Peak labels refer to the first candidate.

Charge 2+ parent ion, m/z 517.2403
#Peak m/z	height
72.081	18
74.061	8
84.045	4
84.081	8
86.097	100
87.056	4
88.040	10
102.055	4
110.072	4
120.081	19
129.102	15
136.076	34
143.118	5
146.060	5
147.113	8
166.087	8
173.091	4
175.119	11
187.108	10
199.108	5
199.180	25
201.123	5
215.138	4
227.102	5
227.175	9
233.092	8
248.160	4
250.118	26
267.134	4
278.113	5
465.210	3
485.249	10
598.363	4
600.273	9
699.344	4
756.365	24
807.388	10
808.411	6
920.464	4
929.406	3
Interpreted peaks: 136.08 [imm(Y)] | 250.12 [a2] | 756.37 [y6] | 120.08 [imm(F)] | 72.08 [imm(V)] | 175.12 [y1] | 485.25 [y3] | 88.04 [imm(D)] | 600.27 [y4] | 278.11 [b2] | 87.06 [a1] | 699.34 [y5]
First choice: NYGVDYFR
Probability: 99%
PTMs: none
Chemical formula: C48H64N12O14
Intensity explained: 38%
Bonds covered: 5 of 7
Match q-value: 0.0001
Neutral mass: 1032.466 Da
Order not shown by the fragments: N1-Y2, Y6-F7

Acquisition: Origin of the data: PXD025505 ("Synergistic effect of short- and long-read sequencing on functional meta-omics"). The study compares short-read, long-read and hybrid metagenomic assemblies for gene and protein prediction. For one human fecal sample from a healthy volunteer, metatranscriptomic and metaproteomic data were used to check the metagenome-based protein predictions. The single metaproteomic run is searched against the predicted protein databases. Proteins co-extracted from frozen feces (Qiagen AllPrep, APP buffer precipitation); 1 µg run into one SDS gel band, in-gel reduction, alkylation and trypsin digestion; nanoLC-MS/MS with a 120 min gradient on a Q Exactive HF, data-dependent top-10. Conditions of this sample: organism: human gut metagenome; material: feces; clinical group: healthy; extract: protein fraction from sequential DNA/RNA/protein extraction, in-gel tryptic digest. Protease: trypsin. The instrument in this experiment was Q Exactive HF.